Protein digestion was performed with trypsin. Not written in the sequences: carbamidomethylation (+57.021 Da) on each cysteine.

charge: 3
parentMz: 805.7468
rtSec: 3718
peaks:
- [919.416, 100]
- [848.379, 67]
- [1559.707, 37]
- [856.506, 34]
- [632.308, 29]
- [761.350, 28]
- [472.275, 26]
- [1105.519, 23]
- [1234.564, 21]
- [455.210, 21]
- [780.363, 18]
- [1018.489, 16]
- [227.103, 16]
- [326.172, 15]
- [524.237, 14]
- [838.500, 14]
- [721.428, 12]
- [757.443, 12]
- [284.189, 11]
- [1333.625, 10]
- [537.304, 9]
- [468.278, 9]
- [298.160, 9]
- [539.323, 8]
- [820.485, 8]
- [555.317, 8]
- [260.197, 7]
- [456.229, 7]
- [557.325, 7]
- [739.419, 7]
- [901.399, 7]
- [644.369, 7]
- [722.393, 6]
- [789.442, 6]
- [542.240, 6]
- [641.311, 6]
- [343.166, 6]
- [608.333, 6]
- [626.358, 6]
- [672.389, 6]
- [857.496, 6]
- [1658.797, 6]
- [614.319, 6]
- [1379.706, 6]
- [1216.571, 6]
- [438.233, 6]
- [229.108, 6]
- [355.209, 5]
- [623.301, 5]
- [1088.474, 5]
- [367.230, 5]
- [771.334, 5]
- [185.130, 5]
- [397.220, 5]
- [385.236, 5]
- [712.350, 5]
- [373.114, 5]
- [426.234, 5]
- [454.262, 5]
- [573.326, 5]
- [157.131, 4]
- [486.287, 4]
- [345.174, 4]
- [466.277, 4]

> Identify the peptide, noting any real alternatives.
AIVTTASLVPEVESVASECPDLK (prob. 0.99)

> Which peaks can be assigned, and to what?
157.131,a2+
185.130,b2+
227.103,int PE
260.197,y2+
326.172,int VPE
345.174,int SVAS
367.230,b4-H2O+
373.114,int CPD
454.262,y4-H2O+
455.210,int PEVE
468.278,b5-H2O+
472.275,y4+
486.287,b5+
539.323,b6-H2O+
557.325,b6+
626.358,b7-H2O+
632.308,y5+
641.311,int PEVESV
644.369,b7+
757.443,b8+
761.350,y6+
780.363,y14++
838.500,b9-H2O+
848.379,y7+
856.506,b9+
901.399,y8-H2O+
919.416,y8+
1018.489,y9+
1088.474,y10-NH3+
1105.519,y10+
1216.571,y11-H2O+
1234.564,y11+
1333.625,y12+
1559.707,y14+
1658.797,y15+

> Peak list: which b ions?
b2, b5, b6, b7, b8 and b9.

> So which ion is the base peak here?
m/z 919.416 is y8+: the last 8 residues (ASECPDLK), charge 1+.